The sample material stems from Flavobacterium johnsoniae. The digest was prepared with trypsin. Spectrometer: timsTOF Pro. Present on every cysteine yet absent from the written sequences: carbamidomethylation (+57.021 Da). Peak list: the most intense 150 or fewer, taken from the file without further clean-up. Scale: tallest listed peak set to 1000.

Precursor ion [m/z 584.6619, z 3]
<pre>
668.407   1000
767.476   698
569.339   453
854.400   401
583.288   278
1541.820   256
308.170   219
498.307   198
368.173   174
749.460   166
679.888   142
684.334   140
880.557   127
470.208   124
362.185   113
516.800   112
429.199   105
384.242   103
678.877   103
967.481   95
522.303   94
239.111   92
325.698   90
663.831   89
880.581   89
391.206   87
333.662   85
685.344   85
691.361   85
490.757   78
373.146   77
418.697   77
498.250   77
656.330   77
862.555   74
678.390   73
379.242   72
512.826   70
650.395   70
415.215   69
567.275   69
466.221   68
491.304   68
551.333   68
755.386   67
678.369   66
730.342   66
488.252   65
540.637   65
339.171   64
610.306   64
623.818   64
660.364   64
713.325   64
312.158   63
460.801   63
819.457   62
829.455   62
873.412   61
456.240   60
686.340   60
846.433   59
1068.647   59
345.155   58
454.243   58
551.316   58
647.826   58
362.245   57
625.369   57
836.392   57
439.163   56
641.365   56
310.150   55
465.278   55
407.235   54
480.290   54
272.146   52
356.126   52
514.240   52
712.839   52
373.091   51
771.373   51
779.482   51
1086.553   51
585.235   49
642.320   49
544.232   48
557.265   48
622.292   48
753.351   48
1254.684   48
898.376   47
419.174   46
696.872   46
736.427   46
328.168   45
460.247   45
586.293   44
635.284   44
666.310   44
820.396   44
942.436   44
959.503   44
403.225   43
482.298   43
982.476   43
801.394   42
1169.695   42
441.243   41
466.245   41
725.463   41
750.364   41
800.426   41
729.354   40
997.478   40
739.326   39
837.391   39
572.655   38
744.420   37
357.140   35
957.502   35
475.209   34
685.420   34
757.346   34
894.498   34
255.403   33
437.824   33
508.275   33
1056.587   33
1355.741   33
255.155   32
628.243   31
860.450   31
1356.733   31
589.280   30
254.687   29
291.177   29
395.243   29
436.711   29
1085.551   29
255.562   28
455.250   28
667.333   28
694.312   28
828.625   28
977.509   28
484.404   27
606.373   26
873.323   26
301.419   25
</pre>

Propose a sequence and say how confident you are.
#1 PLWGETSTLVVAHTLK, 0.99

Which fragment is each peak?
668.41 y6
767.48 y7
569.34 y5
854.40 b8-H2O
1541.82 y14
308.17 int VAH
498.31 y4
749.46 y7-H2O
684.33 b6
880.56 y8
384.24 y7 2+
967.48 b9-H2O
325.70 y6-H2O 2+
685.34 b6 13C
862.56 y8-H2O
678.39 y13 2+
650.40 y6-H2O
491.30 y9 2+
551.33 y5-H2O
819.46 y15-NH3 2+
1068.65 y10
454.24 b4
641.37 y12-NH3 2+
310.15 int AHT
480.29 y4-H2O
771.37 b7
753.35 b7-H2O
1254.68 b12
419.17 int ETST
666.31 b6-H2O
482.30 y9-H2O 2+
1169.70 y11
1355.74 y13
455.25 b4 13C

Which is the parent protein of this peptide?
Peptidase M1 membrane alanine aminopeptidase domain-containing protein (SAMN05444388_101130, A0A1M5FVS1), residues 357 to 372.